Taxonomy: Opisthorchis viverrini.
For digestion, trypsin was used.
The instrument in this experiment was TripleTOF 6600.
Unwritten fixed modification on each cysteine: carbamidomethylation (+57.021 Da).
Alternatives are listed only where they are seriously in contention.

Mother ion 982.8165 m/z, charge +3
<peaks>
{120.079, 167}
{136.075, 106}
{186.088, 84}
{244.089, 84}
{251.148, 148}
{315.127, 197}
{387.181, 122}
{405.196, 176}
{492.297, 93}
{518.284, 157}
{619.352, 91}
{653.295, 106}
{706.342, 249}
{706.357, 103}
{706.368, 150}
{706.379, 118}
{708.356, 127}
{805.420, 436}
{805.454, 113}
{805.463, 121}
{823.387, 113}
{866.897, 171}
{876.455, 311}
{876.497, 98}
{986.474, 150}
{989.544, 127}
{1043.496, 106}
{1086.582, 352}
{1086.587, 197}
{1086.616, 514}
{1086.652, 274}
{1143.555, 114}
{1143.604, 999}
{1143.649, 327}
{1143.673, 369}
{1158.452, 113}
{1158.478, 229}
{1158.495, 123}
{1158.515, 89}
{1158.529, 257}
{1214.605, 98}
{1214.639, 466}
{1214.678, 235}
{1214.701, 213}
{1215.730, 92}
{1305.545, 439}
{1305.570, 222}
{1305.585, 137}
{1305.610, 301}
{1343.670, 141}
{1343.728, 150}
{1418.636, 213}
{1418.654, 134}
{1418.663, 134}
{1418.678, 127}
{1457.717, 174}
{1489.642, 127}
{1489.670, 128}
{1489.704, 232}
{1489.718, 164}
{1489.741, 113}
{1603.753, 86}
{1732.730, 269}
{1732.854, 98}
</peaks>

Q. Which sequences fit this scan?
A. LHLQDTDYGDFLANEAGPLAVSTIEEK
Conf.: 99%

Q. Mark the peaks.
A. immonium F at 120.079, immonium Y at 136.075, internal AN at 186.088, b(2) at 251.148, y(3)-18 at 387.181, y(3) at 405.196, b(4) at 492.297, y(4) at 518.284, b(11)^2+ at 653.295, y(6) at 706.357, b(6) at 708.356, y(7) at 805.420, b(7) at 823.387, b(15)^2+ at 866.897, y(8) at 876.455, b(8) at 986.474, y(9) at 989.544, b(9) at 1043.496, y(10) at 1086.616, y(11) at 1143.604, b(10) at 1158.515, y(12) at 1214.678, b(11) at 1305.570, y(13) at 1343.728, b(12) at 1418.663, b(13) at 1489.704, b(14) at 1603.753

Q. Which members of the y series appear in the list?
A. y3, y4, y6, y7, y8, y9, y10, y11, y12 and y13.

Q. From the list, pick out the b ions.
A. b2, b4, b6, b7, b8, b9, b10, b11, b12, b13, b14 and b15.

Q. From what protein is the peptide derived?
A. V-type proton ATPase subunit d 2 (T265_11160, A0A074Z424), residues 95 to 121.

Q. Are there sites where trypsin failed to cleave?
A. The peptide contains none.